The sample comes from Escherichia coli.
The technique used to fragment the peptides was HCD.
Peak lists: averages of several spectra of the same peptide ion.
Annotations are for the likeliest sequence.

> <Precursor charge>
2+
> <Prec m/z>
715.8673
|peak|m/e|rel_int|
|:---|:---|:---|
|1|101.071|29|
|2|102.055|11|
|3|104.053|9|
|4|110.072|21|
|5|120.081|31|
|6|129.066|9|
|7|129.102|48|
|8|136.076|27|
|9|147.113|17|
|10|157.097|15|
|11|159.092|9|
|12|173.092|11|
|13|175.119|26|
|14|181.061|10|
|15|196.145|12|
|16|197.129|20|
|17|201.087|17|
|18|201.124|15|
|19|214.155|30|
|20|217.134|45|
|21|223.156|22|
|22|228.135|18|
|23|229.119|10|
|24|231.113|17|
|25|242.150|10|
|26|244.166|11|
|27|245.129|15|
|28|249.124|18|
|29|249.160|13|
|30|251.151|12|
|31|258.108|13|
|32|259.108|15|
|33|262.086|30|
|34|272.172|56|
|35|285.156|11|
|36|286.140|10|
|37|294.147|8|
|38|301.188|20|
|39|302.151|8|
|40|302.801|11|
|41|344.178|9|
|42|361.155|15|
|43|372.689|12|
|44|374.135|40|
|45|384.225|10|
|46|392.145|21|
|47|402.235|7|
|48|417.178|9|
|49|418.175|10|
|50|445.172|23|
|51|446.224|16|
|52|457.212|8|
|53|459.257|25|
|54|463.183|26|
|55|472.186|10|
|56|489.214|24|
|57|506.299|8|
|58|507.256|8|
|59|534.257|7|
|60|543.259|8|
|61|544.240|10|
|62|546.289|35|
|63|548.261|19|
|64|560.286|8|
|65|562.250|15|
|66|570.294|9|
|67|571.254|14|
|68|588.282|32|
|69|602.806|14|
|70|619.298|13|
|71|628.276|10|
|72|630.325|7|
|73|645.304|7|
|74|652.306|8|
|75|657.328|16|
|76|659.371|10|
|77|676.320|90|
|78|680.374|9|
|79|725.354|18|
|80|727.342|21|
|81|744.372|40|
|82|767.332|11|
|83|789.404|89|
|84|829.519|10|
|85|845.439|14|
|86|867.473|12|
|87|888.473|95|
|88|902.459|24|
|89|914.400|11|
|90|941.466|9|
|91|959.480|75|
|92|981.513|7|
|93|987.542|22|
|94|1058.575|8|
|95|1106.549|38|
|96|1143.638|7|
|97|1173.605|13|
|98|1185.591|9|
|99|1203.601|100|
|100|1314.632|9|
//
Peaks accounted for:
Imm-Q	101.071
Imm-E	102.055
Imm-F	120.081
y1-H2O	129.102
y1	147.113
b2	228.135
y2	244.166
y3	301.188
PFG internal	302.151
y4-H2O	384.225
y4	402.235
y5	459.257
y6	546.289
y14-H2O++	657.328
y7	659.371
y9	845.439
y10	902.459
y11-H2O	941.466
y11	959.480
y12	1106.549
y13-H2O	1185.591
y13	1203.601
y14-NH3	1314.632
First choice: VQPFGGEGLSGTGPK (confidence 99%)
PTMs: none
Explained intensity: 29%
Backbone bonds with an ion: 12 of 14
Protein match: Bifunctional protein PutA (putA, P09546)
Protein's organism: Escherichia coli